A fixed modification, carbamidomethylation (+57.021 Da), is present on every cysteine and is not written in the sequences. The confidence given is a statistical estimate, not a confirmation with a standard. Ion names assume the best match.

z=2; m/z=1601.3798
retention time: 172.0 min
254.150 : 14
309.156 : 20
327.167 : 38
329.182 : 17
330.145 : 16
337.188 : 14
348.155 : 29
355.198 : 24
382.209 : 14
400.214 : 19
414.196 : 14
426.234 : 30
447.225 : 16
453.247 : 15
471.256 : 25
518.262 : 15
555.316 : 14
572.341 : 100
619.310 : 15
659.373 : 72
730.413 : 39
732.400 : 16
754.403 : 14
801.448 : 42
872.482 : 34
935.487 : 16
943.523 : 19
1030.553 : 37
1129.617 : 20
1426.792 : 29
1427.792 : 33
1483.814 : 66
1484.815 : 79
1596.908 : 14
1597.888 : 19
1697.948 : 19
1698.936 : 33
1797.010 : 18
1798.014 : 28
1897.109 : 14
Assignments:
y5 572.341
y6 659.373
y7 730.413
y8 801.448
y9 872.482
y10 943.523
y11 1030.553
y12 1129.617
y15 1426.792
y16 1483.814
y17 1596.908
y18 1697.948
y19 1797.010
b9 935.487
y5-NH3 555.316
b3-H2O 348.155
b4-H2O 447.225
b5-H2O 518.262
b6-H2O 619.310
b7-H2O 732.400
int. PTQ-H2O 309.156
int. PTQ 327.167
int. TLN 329.182
int. IGPS 355.198
int. SPTQ 414.196
int. PTQV 426.234
y15 13C 1427.792
y16 13C 1484.815
y19 13C 1798.014
Match: YTTVATLNAAASAAVVTIGPSIVSAAAASPTQVK (confidence 90%)
Mods: none | Formula: C141H237N37O47 | Calculated mass: 3200.7293 Da | Precursor mass error: +4.9 ppm | Share of listed intensity explained: 82% | Bond coverage: 14 of 33 | Observed mass: 3200.745 Da | Order not fixed by the main ion series: Y1-A9, A10-V15, P20-I22, P30-K34

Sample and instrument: This one is from Chlamydomonas reinhardtii. Experimental condition: strain: M32; genotype: wild type; material: isolated cilia. Cleavage enzyme: trypsin. Mass spectrometer: Q Exactive HF. Fragmentation method: HCD.